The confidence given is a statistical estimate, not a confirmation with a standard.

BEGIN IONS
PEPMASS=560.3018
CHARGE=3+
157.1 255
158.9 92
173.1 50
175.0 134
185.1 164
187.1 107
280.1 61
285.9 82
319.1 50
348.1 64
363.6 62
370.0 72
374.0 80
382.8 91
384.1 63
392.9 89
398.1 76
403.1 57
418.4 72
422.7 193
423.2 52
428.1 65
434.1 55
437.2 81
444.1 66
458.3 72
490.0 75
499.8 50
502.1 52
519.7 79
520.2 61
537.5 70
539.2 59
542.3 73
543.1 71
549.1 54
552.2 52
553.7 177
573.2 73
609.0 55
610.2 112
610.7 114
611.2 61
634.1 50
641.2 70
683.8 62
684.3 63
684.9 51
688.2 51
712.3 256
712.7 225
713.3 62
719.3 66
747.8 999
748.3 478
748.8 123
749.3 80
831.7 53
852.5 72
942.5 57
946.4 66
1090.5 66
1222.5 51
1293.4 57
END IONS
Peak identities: 175.0 (y1) | 458.3 (y4) | 688.2 (y6) | 422.7 (y7++) | 610.7 (y10++) | 683.8 (y11++) | 712.3 (y12++) | 747.8 (y13++) | 185.1 (b2) | 418.4 (b8++) | 157.1 (a2 or y1-H2O) | 553.7 (y9++ or b10++)
Best candidate: ALAGFLFDRDDALVR (99%)
PTMs: none
Molecular formula: C76H119N21O22
Monoisotopic mass: 1677.8839 Da
Intensity explained: 38%
Protein match: Chaperone protein ClpB (clpB, Q10YU4)
Residues: 655-669
Protein's organism: Trichodesmium erythraeum
Measured neutral mass: 1677.884 Da
Order taken from the database: A1-L2, L6-D8, A12-V14

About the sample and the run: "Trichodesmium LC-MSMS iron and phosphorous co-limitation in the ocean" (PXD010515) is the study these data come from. Biological source: Trichodesmium erythraeum IMS101. Experimental condition: strain: IMS101. The peptides come from proteins digested with trypsin. These spectra were measured on Orbitrap Fusion. Fragment m/z values are accurate only to about 0.5.